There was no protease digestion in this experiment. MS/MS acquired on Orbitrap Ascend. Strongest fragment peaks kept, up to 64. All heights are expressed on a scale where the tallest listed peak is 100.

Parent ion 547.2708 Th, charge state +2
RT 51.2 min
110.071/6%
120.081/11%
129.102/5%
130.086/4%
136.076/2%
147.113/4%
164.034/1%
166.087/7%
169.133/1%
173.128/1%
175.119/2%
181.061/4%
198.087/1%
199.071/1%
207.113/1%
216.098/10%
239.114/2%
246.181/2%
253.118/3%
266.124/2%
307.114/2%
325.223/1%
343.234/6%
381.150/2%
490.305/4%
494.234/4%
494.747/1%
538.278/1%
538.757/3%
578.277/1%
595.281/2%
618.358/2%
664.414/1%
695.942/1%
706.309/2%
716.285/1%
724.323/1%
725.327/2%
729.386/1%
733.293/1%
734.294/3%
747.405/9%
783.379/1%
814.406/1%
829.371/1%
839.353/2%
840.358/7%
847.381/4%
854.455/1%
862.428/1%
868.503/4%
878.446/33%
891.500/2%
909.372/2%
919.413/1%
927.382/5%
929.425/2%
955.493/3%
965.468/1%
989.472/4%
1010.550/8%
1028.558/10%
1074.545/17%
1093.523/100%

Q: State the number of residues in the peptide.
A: The peptide has 9 residues.

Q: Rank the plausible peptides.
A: {"SQMEQFPVK": "99%"}

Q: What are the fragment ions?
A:
- imm F, 120.081
- y1-H2O, 129.102
- y1-NH3, 130.086
- y1, 147.113
- b2-H2O, 198.087
- b2-NH3, 199.071
- b2, 216.098
- y2, 246.181
- y3-H2O, 325.223
- y3, 343.234
- y4, 490.305
- y8-H2O++, 494.747
- parent-NH3++, 538.757
- y5, 618.358
- b6-H2O, 733.293
- y6, 747.405
- y7, 878.446
- b8-H2O, 929.425
- y8-NH3, 989.472
Probably mixed in: HQDITEDSF, 2+, precursor 546.24. Ions: y1 166.087, y2 253.118, b2 266.124, b3 381.150, b4 494.234, b5 595.281, b6 724.323, b7 839.353